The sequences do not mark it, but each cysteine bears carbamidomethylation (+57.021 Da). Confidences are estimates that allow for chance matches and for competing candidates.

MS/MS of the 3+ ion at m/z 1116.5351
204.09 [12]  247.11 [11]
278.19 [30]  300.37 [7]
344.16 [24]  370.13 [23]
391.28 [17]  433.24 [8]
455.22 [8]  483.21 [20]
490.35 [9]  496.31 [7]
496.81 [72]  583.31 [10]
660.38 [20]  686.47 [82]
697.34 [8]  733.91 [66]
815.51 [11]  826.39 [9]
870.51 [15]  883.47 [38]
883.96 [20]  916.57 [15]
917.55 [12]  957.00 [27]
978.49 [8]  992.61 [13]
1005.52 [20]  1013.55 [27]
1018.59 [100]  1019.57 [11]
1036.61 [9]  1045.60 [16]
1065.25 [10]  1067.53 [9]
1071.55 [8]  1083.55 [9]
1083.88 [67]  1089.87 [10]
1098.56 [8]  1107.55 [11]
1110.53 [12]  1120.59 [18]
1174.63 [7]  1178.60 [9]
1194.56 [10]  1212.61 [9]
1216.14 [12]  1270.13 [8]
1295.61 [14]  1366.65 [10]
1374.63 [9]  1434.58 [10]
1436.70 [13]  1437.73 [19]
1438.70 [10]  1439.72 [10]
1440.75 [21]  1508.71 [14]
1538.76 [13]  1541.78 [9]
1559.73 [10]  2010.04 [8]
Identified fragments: 496.81 y9^2+, 583.31 b5, 660.38 y12^2+, 733.91 y13^2+, 826.39 b7, 883.47 y16^2+, 957.00 y17^2+, 992.61 y9, 1013.55 y18^2+, 1083.88 precursor-98^3+, 1110.53 precursor-18^3+, 1120.59 y20^2+, 1212.61 y22-98^2+, 1270.13 y23-98^2+, 1374.63 y24-17^2+, 1508.71 y27-98^2+
Possible identities:
- K[Label:2H(4)]TSFDQDS[Phospho]DVDIFPSDFPTEPPSLPR[Label:13C(6)]TGR[Label:13C(6)] (0.90)
Mass error: +3.0 ppm
Bond coverage: 9 of 28
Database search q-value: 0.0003

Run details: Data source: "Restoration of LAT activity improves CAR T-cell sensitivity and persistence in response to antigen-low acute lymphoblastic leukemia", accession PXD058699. Species: Homo sapiens. Recorded for this sample: strain: Jurkat (CD22BBz CAR clone) co-incubated with NALM6; material: cells; time: 15 min co-incubation; extract: phosphopeptides (TiO2 and Fe-NTA enrichment); fraction: high pH fraction 11. Protein digestion was performed with trypsin. Run on Q Exactive HF-X, fragmented with HCD.